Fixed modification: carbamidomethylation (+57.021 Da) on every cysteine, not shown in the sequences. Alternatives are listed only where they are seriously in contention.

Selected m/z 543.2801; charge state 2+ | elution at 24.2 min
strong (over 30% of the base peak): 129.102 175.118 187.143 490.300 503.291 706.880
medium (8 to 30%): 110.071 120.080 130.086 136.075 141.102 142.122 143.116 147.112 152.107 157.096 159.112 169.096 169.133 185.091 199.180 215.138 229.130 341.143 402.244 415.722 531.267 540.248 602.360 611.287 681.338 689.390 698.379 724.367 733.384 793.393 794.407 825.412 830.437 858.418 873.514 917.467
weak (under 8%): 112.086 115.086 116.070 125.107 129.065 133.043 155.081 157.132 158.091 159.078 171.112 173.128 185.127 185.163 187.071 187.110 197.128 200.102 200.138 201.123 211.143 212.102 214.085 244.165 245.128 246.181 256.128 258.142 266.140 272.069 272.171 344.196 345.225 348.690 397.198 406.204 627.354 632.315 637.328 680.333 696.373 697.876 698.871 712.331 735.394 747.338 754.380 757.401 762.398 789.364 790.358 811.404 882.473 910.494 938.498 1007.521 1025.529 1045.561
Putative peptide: APSPGADPFVK
P(correct): 0.90
Also possible: n/a
Elemental formula: C50H76N12O15
Explained intensity: 22%
Bonds covered: 6 of 10
Measured neutral mass: 1084.546 Da
Residues the ladder does not order: A1-P2, G5-D7, P8-F9
Peaks accounted for: y1 at 147.112; y2 at 246.181; y4 at 490.300; y7 at 733.384; y8 at 830.437; y8(2+) at 415.722; y9 at 917.467; b2 at 169.096; b3 at 256.128; y1-18 at 129.102; y1-17 at 130.086; a2 at 141.102; immonium F at 120.080
Probable second peptide in the scan: LTPNRGDALSVTGVAR (3+, m/z 542.97): y1 at 175.118; b2 at 215.138; y3 at 345.225; y4 at 402.244; y5 at 503.291; y6 at 602.360; y7 at 689.390; b7 at 754.380; b8 at 825.412; y9 at 873.514; b9 at 938.498; b10 at 1025.529; y11 at 1045.561

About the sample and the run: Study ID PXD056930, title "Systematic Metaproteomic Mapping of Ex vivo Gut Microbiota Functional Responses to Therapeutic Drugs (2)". Conditions of this sample: organism: human gut metagenome; material: feces (ex vivo cultured gut microbiota). Protein cleavage by trypsin. Peptides were fragmented with HCD and the spectra were recorded on Orbitrap Exploris 480.